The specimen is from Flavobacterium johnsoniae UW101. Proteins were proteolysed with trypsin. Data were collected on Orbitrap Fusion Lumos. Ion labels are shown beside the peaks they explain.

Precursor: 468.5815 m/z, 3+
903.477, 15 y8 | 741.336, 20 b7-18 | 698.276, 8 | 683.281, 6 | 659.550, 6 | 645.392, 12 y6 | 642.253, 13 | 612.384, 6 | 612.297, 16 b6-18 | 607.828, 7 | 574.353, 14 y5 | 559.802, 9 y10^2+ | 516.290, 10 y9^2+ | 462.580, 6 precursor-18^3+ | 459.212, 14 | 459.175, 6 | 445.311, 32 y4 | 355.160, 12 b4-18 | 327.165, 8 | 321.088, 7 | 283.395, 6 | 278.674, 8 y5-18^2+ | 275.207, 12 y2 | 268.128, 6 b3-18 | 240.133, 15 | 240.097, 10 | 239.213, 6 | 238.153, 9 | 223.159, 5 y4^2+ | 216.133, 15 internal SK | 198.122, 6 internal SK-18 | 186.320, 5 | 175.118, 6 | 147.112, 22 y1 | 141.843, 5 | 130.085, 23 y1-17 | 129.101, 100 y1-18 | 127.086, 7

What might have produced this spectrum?
EGVSKEEAEGLKK
Chance of being right: 0.99

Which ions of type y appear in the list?
y1, y2, y4, y5, y6, y8, y9 and y10.

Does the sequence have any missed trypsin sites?
2 skipped, after K5 and K12.

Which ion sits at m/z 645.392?
The signal at m/z 645.392 is annotated y6: the last 6 residues (AEGLKK), charge 1+.